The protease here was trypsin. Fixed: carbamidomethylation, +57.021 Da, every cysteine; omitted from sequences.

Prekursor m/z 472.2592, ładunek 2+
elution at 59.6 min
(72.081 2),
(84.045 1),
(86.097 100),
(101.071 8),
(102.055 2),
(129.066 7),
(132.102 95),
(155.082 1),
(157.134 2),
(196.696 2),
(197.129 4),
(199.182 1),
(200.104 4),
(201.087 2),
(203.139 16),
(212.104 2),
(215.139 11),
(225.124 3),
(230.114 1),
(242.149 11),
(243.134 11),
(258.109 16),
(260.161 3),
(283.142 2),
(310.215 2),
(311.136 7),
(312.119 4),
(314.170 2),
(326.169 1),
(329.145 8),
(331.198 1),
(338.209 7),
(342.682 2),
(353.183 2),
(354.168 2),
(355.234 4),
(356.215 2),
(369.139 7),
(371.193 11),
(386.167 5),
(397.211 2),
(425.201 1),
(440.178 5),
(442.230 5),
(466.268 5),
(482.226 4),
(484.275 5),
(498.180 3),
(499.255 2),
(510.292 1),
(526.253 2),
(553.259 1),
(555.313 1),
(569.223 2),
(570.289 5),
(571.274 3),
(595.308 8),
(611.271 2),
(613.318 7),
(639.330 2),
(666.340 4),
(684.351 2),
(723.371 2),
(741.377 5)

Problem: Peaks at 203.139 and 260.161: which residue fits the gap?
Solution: The difference is 57.022, which corresponds to glycine (G), residue mass 57.021.

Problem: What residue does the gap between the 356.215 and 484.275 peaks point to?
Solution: The peaks are 128.060 apart, matching glutamine (Q) with residue mass 128.059.

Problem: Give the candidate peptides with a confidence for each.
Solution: ELLQEAGAL - confident

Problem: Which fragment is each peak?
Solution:
86.097	imm(L/I)
132.102	y1
203.139	y2
258.109	internal QE
243.134	b2
215.139	a2
371.193	internal LQE
242.149	y3-H2O
101.071	imm(Q)
595.308	b5-H2O
329.145	internal QEA
613.318	b5
338.209	b3-H2O
129.066	internal AG
311.136	internal QEA-H2O
466.268	b4-H2O
570.289	y6-H2O
484.275	b4
386.167	internal QEAG
442.230	y5-H2O
741.377	b7
666.340	b6-H2O
355.234	internal LLQ
200.104	internal AGA
260.161	y3
225.124	b2-H2O
571.274	y6-NH3
102.055	a1
353.183	internal LQE-H2O
201.087	internal EA
684.351	b6
723.371	b7-H2O
356.215	b3
331.198	y4
84.045	imm(E-H2O)
230.114	internal QE-CO